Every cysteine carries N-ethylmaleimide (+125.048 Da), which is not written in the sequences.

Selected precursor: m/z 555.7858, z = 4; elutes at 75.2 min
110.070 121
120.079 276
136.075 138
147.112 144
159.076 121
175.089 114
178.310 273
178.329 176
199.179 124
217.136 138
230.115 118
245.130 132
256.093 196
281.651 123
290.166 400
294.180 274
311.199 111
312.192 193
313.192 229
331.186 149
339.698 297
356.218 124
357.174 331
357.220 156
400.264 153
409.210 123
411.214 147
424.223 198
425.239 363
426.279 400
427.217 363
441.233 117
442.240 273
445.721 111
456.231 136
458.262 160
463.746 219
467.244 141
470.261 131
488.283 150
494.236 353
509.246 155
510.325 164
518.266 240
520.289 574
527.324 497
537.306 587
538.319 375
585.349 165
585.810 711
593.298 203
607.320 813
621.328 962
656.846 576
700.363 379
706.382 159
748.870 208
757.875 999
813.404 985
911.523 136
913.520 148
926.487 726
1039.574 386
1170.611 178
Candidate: LDHQLVDSAAMLICANPRK
Est. probability: 99%
Mods: only the fixed ones
Calculated monoisotopic mass: 2219.1191 Da
Share of listed intensity explained: 53%
Bonds covered: 13 of 18
Observed mass: 2219.114 Da
Fragment matches:
147.112  y1+
400.264  y3+
585.349  y5+
813.404  y6+
926.487  y7+
463.746  y7++
1039.574  y8+
520.289  y8++
1170.611  y9+
585.810  y9++
621.328  y10++
656.846  y11++
700.363  y12++
467.244  y12+++
757.875  y13++
494.236  b4+
607.320  b5+
706.382  b6+
411.214  b7++
748.870  y13-H2O++
445.721  b8-H2O++
159.076  internal SA
217.136  internal ML-CO
230.115  internal SAA
245.130  internal ML
110.070  Imm-H

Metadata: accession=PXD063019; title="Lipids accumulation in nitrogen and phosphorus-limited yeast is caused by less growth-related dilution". The study covers Yarrowia lipolytica and Rhodotorula toruloides. Digestion was done with trypsin. Spectra were acquired by HCD fragmentation.